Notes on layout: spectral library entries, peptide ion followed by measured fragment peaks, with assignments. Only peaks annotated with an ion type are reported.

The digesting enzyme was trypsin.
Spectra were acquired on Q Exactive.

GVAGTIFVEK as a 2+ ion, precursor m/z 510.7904
130.086 11 [y1-NH3]
147.112 18 [y1]
157.097 71 [b2]
187.144 9 [internal TI-CO]
215.139 11 [internal TI]
228.134 10 [b3]
230.113 9 [internal AGT]
233.164 8 [internal IF-CO]
258.144 17 [y2-H2O]
261.159 9 [internal IF]
276.154 22 [y2]
343.194 7 [internal AGTI]
362.206 4 [internal TIF]
375.222 24 [y3]
376.184 4 [internal FVE]
388.221 11 [y7-H2O²⁺]
419.227 7 [internal GTIF]
423.737 7 [y8-H2O²⁺]
522.291 46 [y4]
635.375 18 [y5]
736.422 15 [y6]
775.435 9 [y7-H2O]
793.443 47 [y7]
846.470 17 [y8-H2O]
864.479 100 [y8]
Probability correct: 99%

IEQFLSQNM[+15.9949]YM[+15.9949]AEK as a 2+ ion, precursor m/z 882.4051
130.086 29 [y1-NH3]
136.076 58 [Imm-Y]
147.113 46 [y1]
215.139 67 [a2]
243.134 75 [b2]
258.144 24 [y2-H2O]
347.193 34 [y3]
371.191 100 [b3]
387.166 39 [internal EQF-H2O]
389.218 16 [internal QFL]
405.177 14 [internal EQF]
430.229 14 [y4-CH4SO]
490.265 24 [a4]
494.227 15 [y4]
500.248 11 [b4-H2O]
518.259 32 [b4]
740.328 11 [y6-CH4SO]
854.368 28 [y7-CH4SO]
918.367 16 [y7]
982.427 10 [y8-CH4SO]
1069.457 92 [y9-CH4SO]
1133.455 64 [y9]
1182.541 45 [y10-CH4SO]
1246.543 27 [y10]
1329.616 12 [y11-CH4SO]
Probability correct: 99%